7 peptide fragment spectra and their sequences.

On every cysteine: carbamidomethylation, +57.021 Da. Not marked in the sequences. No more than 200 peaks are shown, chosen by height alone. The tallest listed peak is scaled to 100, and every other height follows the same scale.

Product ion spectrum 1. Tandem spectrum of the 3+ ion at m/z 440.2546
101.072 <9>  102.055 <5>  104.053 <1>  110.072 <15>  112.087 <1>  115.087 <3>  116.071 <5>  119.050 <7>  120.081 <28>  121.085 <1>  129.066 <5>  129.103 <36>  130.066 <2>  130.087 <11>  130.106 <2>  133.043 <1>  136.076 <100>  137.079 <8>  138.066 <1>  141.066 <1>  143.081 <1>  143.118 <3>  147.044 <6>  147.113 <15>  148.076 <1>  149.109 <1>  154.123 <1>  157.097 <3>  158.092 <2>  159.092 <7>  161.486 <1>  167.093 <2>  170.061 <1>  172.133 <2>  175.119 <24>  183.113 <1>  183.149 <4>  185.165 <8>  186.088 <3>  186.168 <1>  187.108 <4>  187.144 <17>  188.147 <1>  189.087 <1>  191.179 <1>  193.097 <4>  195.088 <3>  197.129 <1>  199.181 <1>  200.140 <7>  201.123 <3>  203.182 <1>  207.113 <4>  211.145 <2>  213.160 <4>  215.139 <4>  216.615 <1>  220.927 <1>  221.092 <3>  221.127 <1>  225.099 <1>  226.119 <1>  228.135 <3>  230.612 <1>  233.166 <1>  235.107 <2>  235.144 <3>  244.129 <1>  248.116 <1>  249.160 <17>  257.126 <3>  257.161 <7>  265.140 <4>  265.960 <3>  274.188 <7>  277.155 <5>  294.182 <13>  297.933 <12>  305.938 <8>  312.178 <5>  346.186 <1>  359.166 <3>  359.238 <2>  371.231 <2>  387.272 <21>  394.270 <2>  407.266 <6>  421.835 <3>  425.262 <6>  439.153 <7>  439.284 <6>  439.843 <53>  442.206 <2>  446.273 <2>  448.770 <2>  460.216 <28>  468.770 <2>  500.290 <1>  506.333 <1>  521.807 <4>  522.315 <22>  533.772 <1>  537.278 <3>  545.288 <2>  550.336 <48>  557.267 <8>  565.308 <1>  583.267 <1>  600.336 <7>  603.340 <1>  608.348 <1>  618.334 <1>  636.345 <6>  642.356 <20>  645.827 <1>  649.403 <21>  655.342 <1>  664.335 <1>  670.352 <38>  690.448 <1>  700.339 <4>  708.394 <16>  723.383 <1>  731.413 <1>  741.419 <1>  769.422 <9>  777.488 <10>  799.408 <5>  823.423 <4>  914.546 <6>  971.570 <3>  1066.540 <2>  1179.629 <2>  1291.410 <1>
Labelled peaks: 136.076 -> imm(Y), 550.336 -> y4+, 670.352 -> b6+, 460.216 -> b4+, 175.119 -> y1+, 649.403 -> y5+, 387.272 -> y3+, 642.356 -> a6+, 249.160 -> internal YL-CO, 769.422 -> b7+, 185.165 -> internal LV-CO, 557.267 -> b5+, 137.079 -> imm(Y) isotope, 274.188 -> y2+, 257.161 -> y2-NH3+, 277.155 -> internal YL, 183.149 -> internal PL-CO, 213.160 -> internal LV, 359.166 -> b3+, 442.206 -> b4-H2O+, 158.092 -> y1-NH3+, 211.145 -> internal PL, 112.087 -> imm(R-NH3), 230.612 -> b4++, 186.168 -> internal LV-CO isotope
Top hit: SRDTPLVYLVR (99%)
Precursor error: +1.1 ppm
Species: Trypanosoma brucei
Observed mass: 1317.742 Da

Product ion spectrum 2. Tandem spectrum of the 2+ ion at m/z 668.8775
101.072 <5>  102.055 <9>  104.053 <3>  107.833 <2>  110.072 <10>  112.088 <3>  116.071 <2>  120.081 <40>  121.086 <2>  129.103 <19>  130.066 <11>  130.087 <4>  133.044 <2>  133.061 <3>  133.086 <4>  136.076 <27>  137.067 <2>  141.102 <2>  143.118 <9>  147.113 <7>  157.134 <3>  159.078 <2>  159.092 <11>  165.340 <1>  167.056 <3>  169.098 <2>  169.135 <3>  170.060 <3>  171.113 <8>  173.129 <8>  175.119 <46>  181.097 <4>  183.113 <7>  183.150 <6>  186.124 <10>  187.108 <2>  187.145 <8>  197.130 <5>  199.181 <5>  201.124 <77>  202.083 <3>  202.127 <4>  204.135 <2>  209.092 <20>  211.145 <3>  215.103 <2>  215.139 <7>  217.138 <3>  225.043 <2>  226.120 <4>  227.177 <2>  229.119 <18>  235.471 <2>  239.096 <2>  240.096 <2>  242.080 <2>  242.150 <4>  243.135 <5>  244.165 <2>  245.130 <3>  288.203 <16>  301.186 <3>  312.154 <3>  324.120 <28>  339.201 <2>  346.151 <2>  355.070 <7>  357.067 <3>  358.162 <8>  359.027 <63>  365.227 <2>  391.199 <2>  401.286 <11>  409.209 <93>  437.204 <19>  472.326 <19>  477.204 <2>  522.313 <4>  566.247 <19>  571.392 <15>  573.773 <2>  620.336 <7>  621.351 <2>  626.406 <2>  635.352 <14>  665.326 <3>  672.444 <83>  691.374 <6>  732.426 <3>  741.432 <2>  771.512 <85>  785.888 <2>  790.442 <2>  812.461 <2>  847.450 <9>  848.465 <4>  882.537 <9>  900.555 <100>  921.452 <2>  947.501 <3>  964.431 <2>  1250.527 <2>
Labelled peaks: 900.555 -> y8+, 409.209 -> a4+, 771.512 -> y7+, 672.444 -> y6+, 201.124 -> internal VT, 175.119 -> y1+, 324.120 -> b3+, 209.092 -> b2+, 472.326 -> y4+, 566.247 -> b5+, 437.204 -> b4+, 229.119 -> internal DI, 288.203 -> y2+, 571.392 -> y5+, 401.286 -> y3+, 102.055 -> imm(E), 882.537 -> y8-H2O+, 143.118 -> internal VA-CO, 171.113 -> internal VA, 173.129 -> internal VT-CO, 358.162 -> internal DIE, 215.139 -> internal IE-CO, 183.113 -> internal VT-H2O, 101.072 -> imm(Q), 243.135 -> internal IE, 199.181 -> internal LL-CO, 202.127 -> internal VT isotope, 181.097 -> a2+, 112.088 -> imm(R-NH3), 227.177 -> internal LL
Top hit: (-17.03)-QPDIEVTVALLR (99%)
Precursor error: +0.5 ppm
Species: Trypanosoma brucei
Observed mass: 1335.740 Da

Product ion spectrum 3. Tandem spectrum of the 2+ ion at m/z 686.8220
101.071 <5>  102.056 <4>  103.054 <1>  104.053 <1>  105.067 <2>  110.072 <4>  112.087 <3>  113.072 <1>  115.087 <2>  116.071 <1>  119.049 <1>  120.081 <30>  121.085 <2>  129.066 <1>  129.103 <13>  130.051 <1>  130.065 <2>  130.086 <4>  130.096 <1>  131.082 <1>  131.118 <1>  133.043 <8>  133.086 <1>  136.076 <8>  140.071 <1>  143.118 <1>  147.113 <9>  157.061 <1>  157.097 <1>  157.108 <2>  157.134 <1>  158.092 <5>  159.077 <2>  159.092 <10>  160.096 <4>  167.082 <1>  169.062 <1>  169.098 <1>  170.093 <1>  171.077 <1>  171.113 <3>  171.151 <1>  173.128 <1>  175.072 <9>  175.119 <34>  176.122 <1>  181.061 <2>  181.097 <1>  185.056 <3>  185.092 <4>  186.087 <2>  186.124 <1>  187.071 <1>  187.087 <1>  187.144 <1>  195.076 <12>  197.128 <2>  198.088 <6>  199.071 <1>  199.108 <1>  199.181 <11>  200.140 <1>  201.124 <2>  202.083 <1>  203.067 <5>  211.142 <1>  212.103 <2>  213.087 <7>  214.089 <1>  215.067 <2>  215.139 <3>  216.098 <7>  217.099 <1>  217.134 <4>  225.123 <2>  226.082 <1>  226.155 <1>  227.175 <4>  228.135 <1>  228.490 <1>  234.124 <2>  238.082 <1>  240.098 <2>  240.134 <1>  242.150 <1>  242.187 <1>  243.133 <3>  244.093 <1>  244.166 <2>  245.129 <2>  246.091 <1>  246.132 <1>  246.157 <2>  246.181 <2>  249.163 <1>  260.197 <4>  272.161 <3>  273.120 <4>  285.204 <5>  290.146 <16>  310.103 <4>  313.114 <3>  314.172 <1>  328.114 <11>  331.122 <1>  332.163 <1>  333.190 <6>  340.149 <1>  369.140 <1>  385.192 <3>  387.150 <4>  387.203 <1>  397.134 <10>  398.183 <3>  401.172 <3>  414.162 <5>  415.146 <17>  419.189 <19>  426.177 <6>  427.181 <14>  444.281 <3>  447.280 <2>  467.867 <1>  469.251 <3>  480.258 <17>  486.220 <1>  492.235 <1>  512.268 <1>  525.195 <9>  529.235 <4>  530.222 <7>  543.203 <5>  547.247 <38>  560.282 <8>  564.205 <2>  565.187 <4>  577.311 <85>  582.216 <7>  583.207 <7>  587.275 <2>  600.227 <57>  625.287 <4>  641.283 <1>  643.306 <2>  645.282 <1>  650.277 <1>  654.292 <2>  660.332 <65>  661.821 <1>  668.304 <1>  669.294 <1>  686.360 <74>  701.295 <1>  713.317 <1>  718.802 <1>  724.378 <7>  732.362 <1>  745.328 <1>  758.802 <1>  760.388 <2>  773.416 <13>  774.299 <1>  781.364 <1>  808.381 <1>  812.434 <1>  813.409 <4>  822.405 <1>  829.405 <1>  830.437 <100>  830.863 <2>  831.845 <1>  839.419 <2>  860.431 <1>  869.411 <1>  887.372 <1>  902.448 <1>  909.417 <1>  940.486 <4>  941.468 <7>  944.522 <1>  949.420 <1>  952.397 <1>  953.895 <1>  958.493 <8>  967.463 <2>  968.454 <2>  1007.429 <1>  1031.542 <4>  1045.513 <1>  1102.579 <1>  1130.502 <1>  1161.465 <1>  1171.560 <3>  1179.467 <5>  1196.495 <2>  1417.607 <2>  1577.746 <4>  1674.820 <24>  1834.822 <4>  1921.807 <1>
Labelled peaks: 830.437 -> y7+, 660.332 -> y5+, 600.227 -> b6+, 547.247 -> y4+, 175.119 -> y1+, 419.189 -> y3+, 415.146 -> b4+, 290.146 -> y2+, 773.416 -> y6+, 195.076 -> b2-H2O+, 199.181 -> internal LL-CO, 328.114 -> b3+, 397.134 -> b4-H2O+, 525.195 -> b5-H2O+, 175.072 -> internal DS-CO, 958.493 -> y8+, 941.468 -> y8-NH3+, 213.087 -> b2+, 582.216 -> b6-H2O+, 216.098 -> internal SQ, 530.222 -> y4-NH3+, 198.088 -> internal SQ-H2O, 158.092 -> y1-NH3+, 101.071 -> imm(Q), 543.203 -> b5+, 203.067 -> internal DS, 940.486 -> y8-H2O+, 227.175 -> internal LL, 310.103 -> b3-H2O+, 387.150 -> a4+, 529.235 -> y4-H2O+, 102.056 -> imm(E), 813.409 -> y7-NH3+, 273.120 -> y2-NH3+, 185.092 -> a2+, 112.087 -> imm(R-NH3), 185.056 -> internal DS-H2O, 171.113 -> internal GL, 313.114 -> internal DSQ-H2O, 157.108 -> y1-H2O+, 643.306 -> y5-NH3+, 186.087 -> internal QG, 143.118 -> internal GL-CO, 176.122 -> y1+ isotope, 331.122 -> internal DSQ, 486.220 -> internal LQED, 713.317 -> b7+, 808.381 -> b8-H2O+, 242.150 -> internal LQ, 214.089 -> b2+ isotope, 812.434 -> y7-H2O+, 217.099 -> internal SQ isotope
Top hit: (-17.03)-QTDSQGLLQEDR (99%)
Precursor error: +2.0 ppm
Species: Trypanosoma brucei
Observed mass: 1371.629 Da

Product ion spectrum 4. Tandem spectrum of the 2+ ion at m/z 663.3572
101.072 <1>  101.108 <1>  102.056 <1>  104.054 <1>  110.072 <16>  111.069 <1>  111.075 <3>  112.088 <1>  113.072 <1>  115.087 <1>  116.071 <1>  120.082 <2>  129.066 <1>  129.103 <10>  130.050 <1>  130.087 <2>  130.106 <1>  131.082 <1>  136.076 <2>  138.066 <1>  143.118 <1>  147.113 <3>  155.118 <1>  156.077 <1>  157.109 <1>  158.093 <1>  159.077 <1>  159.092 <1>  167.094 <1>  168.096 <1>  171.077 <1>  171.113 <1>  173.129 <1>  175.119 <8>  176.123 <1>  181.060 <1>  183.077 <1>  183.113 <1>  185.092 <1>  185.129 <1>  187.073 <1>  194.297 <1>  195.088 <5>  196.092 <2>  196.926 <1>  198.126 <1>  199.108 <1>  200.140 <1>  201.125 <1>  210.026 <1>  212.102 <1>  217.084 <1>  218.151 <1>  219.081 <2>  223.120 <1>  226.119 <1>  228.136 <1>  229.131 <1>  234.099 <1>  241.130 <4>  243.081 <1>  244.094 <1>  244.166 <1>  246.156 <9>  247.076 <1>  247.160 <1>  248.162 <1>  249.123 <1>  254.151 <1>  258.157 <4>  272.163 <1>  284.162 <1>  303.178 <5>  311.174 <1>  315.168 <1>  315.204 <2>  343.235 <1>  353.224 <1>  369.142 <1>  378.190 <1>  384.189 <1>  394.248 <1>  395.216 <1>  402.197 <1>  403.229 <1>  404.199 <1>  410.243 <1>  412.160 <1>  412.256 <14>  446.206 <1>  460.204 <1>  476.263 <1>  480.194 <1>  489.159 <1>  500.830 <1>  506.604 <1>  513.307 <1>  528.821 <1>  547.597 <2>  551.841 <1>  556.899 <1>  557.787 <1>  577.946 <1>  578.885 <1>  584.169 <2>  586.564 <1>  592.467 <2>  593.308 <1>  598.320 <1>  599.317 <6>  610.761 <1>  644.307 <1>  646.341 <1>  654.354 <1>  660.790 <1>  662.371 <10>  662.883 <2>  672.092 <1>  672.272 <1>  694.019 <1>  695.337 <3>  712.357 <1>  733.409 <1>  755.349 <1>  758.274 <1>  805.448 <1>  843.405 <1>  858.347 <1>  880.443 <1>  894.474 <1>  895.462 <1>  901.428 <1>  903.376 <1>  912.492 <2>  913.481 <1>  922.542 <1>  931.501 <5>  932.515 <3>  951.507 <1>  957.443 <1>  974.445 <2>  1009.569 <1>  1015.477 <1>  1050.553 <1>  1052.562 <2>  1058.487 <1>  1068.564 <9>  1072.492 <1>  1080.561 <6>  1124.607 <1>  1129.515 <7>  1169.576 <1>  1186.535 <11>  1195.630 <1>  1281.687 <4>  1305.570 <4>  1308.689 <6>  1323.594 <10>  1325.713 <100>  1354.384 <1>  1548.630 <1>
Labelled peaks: 1325.713 -> p+, 110.072 -> imm(H), 246.156 -> y2+, 1068.564 -> y9+, 175.119 -> y1+, 1080.561 -> b9+, 931.501 -> y8+, 241.130 -> b2-NH3+, 258.157 -> b2+, 111.075 -> imm(H) isotope, 120.082 -> imm(F), 1052.562 -> a9+, 158.093 -> y1-NH3+, 102.056 -> imm(E), 654.354 -> p-H2O++, 395.216 -> b3+, 1050.553 -> y9-H2O+, 593.308 -> y5+, 112.088 -> imm(R-NH3), 101.072 -> imm(Q), 476.263 -> b8++, 378.190 -> b3-NH3+, 229.131 -> y2-NH3+, 410.243 -> internal PQLA, 247.160 -> y2+ isotope, 733.409 -> b6+, 157.109 -> y1-H2O+, 176.123 -> y1+ isotope
Top hit: TRHPQLAFEAR (90%)
Precursor error: -0.1 ppm
Species: Trypanosoma brucei
Observed mass: 1324.700 Da

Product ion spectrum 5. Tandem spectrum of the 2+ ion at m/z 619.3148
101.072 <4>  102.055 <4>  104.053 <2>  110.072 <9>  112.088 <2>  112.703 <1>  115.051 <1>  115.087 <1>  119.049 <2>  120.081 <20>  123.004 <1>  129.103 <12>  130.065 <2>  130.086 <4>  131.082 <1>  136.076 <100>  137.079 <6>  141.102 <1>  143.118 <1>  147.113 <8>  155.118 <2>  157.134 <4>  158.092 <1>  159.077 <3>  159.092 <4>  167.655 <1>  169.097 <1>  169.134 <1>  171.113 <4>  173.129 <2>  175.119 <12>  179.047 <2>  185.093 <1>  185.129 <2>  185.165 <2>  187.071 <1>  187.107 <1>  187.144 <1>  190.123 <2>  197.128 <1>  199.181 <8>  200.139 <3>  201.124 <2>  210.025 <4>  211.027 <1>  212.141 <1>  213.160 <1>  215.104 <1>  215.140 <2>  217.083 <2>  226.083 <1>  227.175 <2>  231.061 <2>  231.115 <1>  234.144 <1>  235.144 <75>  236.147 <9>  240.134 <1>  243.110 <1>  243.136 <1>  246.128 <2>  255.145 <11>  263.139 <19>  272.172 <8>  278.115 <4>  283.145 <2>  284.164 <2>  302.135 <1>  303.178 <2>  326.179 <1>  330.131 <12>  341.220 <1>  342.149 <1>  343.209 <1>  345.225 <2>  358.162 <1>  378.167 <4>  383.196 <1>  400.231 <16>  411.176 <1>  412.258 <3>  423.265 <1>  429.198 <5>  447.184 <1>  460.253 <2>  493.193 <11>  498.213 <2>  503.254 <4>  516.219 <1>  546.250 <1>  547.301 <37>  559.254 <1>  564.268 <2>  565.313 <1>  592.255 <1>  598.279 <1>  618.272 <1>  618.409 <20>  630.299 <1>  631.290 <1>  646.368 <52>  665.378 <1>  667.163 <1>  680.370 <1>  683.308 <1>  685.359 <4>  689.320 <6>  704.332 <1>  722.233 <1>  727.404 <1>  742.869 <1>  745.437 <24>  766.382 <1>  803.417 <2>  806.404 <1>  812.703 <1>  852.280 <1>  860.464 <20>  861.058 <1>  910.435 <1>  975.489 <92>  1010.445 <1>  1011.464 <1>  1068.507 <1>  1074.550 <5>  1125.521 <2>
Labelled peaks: 136.076 -> imm(Y), 975.489 -> y9+, 235.144 -> a2+, 646.368 -> y6+, 547.301 -> y5+, 745.437 -> y7+, 120.081 -> imm(F), 860.464 -> y8+, 263.139 -> b2+, 400.231 -> y4+, 330.131 -> internal VDD, 175.119 -> y1+, 255.145 -> y2-NH3+, 493.193 -> b4+, 236.147 -> a2+ isotope, 272.172 -> y2+, 137.079 -> imm(Y) isotope, 1074.550 -> y10+, 429.198 -> internal VDDV, 378.167 -> b3+, 231.061 -> internal DD, 112.088 -> imm(R-NH3), 169.097 -> internal AP, 158.092 -> y1-NH3+, 343.209 -> y3+, 326.179 -> y3-NH3+, 215.104 -> internal VD, 141.102 -> internal AP-CO, 187.107 -> internal VD-CO
Top hit: YVDDVVFGAPR (99%)
Precursor error: +0.9 ppm
Species: Trypanosoma brucei
Observed mass: 1236.615 Da

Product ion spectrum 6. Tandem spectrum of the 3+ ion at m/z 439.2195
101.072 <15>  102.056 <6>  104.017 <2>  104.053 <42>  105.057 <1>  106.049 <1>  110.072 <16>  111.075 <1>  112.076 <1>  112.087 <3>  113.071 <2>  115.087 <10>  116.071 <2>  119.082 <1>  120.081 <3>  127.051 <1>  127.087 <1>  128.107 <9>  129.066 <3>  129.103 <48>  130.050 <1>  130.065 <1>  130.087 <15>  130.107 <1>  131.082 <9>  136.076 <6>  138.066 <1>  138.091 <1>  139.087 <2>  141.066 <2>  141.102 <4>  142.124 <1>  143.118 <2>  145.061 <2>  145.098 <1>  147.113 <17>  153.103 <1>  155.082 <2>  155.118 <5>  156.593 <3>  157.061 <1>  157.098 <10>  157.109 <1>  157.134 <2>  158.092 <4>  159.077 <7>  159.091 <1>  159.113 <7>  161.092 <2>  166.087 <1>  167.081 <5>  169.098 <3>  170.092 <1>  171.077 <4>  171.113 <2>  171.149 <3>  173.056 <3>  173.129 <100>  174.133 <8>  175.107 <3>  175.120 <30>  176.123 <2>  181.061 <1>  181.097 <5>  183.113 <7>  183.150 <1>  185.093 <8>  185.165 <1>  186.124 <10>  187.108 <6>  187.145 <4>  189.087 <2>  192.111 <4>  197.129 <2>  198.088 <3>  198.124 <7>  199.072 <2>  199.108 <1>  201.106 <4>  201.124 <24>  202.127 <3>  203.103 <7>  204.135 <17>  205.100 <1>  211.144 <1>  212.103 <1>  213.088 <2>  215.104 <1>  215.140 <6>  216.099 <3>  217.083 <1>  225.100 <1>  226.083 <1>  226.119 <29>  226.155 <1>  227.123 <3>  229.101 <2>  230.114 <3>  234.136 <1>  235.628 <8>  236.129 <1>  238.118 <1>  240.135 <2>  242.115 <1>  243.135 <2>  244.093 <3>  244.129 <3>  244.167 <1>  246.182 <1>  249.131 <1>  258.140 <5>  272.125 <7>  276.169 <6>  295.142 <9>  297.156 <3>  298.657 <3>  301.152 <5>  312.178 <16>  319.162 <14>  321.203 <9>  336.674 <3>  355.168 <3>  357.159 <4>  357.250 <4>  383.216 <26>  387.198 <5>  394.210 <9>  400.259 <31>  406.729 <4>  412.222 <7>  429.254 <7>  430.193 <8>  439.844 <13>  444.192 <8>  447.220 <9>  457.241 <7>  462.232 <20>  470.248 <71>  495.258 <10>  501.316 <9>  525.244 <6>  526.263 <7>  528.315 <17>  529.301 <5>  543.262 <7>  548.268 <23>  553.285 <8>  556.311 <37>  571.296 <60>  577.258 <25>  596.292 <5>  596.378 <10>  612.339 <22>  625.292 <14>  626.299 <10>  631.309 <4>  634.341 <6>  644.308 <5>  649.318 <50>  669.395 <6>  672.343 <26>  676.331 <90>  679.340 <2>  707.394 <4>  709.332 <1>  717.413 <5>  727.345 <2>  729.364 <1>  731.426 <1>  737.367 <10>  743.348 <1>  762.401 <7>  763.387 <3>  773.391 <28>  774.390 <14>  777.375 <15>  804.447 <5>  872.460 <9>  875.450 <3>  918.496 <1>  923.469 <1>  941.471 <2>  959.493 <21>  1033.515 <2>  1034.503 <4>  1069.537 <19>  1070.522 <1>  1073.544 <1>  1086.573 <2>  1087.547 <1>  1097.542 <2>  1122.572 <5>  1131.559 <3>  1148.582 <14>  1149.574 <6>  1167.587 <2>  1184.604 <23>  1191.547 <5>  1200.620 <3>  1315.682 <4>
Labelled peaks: 470.248 -> y4+, 571.296 -> y5+, 104.053 -> imm(M), 175.120 -> y1+, 773.391 -> y7+, 383.216 -> y3+, 672.343 -> y6+, 1184.604 -> y11+, 959.493 -> y9+, 1069.537 -> y10-H2O+, 312.178 -> y2+, 110.072 -> imm(H), 101.072 -> imm(Q), 774.390 -> y7+ isotope, 872.460 -> y8+, 235.628 -> y4++, 444.192 -> b4+, 553.285 -> y5-H2O+, 412.222 -> internal PQSV, 543.262 -> b5+, 644.308 -> b6+, 387.198 -> y7++, 201.106 -> a2+, 192.111 -> y3++, 158.092 -> y1-NH3+, 357.159 -> b3+, 156.593 -> y2++, 336.674 -> y6++, 112.087 -> imm(R-NH3), 229.101 -> b2+, 1167.587 -> y11-NH3+, 727.345 -> b7-H2O+, 176.123 -> y1+ isotope, 105.057 -> imm(M) isotope, 1087.547 -> y10+, 236.129 -> y4++ isotope, 1070.522 -> y10-NH3+, 111.075 -> imm(H) isotope, 157.109 -> y1-H2O+
Top hit: MPQSVTTTSAHR (99%)
Precursor error: +1.2 ppm
Species: Trypanosoma brucei
Observed mass: 1314.637 Da

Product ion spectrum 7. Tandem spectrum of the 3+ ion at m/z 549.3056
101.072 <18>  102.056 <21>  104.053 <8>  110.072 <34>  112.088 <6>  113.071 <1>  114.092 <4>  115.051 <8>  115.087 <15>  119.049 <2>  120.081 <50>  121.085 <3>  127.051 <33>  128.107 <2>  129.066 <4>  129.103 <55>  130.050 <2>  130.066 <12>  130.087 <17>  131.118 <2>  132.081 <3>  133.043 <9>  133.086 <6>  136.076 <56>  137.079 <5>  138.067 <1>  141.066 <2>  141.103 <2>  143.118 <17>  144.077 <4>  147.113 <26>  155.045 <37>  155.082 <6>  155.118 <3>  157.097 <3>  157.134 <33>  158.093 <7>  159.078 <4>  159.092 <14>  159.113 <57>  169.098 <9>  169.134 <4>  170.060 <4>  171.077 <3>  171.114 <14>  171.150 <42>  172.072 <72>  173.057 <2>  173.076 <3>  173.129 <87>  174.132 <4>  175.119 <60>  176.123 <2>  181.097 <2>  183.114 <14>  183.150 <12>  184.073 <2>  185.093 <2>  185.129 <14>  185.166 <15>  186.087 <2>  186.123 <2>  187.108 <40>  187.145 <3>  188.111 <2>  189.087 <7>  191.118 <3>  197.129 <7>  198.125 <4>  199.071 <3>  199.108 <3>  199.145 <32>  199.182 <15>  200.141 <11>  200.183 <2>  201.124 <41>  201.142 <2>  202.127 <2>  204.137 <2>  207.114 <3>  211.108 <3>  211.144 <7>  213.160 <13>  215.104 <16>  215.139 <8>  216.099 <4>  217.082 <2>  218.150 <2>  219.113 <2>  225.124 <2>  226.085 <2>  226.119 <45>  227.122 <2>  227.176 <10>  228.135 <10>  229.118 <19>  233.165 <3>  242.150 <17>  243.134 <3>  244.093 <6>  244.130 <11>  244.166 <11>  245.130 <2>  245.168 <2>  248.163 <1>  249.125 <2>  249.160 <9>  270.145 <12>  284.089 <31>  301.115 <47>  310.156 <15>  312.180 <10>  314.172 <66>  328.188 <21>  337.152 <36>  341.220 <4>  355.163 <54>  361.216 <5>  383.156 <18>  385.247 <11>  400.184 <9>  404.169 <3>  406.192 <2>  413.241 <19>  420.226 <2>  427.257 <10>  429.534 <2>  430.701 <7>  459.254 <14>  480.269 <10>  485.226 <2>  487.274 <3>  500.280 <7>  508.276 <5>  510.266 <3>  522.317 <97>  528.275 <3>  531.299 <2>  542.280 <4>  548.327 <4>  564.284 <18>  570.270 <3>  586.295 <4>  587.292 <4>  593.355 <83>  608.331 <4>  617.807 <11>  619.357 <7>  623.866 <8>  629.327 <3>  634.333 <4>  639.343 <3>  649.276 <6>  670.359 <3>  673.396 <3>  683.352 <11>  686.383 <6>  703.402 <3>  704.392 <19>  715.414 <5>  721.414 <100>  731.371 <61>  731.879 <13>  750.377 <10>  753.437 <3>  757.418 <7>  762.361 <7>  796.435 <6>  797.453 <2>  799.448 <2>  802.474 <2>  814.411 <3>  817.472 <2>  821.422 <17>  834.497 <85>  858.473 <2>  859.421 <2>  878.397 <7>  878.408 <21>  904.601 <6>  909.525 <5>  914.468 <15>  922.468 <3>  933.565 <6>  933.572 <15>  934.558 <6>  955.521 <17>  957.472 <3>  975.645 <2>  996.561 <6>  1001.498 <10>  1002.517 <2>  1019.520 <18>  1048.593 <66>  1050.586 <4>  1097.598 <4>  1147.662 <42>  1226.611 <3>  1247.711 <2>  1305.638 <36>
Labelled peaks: 721.414 -> y6+, 522.317 -> y4+, 834.497 -> y7+, 593.355 -> y5+, 172.072 -> b2+, 1048.593 -> y9+, 314.172 -> internal VVD, 175.119 -> y1+, 301.115 -> b3+, 1147.662 -> y10+, 155.045 -> b2-NH3+, 110.072 -> imm(H), 284.089 -> b3-NH3+, 102.056 -> imm(E), 328.188 -> internal EVV, 413.241 -> internal VVVD, 704.392 -> y6-NH3+, 383.156 -> b4-NH3+, 101.072 -> imm(Q), 933.572 -> y8+, 312.180 -> y2+, 427.257 -> internal EVVV, 400.184 -> b4+, 623.866 -> y11++, 158.093 -> y1-NH3+, 112.088 -> imm(R-NH3), 341.220 -> internal VLQ, 144.077 -> a2+, 173.076 -> b2+ isotope, 176.123 -> y1+ isotope, 817.472 -> y7-NH3+
Top hit: GNEVVVDVLQAPLHR (99%)
Precursor error: +0.1 ppm
Species: Trypanosoma brucei
Observed mass: 1644.895 Da

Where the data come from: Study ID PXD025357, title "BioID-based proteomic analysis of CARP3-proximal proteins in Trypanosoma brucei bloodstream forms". The sample analysed here came from Trypanosoma brucei. Protease used: trypsin. The measurements were made on Q Exactive. Note that fragments of known charge are reported as if singly charged.